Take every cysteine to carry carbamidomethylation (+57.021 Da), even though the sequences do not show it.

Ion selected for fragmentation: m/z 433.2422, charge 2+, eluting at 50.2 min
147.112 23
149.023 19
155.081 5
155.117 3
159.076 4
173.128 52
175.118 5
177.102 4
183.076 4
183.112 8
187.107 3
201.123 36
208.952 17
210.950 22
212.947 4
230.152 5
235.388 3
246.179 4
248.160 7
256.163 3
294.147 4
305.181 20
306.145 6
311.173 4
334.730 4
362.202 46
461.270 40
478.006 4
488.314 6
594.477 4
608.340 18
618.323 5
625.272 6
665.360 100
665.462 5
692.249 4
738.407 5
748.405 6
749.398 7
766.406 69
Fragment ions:
147.112,y1 +K
248.160,y2 +T
305.181,y3 +G
362.202,y4 +G
461.270,y5 +V
608.340,y6 +F
665.360,y7 +G
766.406,y8 +T
201.123,b2 +VT
618.323,b7
183.112,b2-H2O
173.128,a2
230.152,a3
159.076,int(TG)
306.145,int(TGF)
Peptide: VTGFVGGTK
Estimated probability: 0.99
Runners-up: none close
Modifications: none
Monoisotopic mass: 864.4705 Da
Precursor error: -0.8 ppm
Cleavages seen: 8 of 8
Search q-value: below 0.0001
Source protein: Transcription termination/antitermination protein NusG (nusG, A0A162GHP5)
Position in protein: 85-93
Residues whose order the peaks leave open: none

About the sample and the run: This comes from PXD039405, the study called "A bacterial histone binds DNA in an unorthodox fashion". The enzyme used for digestion was trypsin. Fragmentation type: HCD.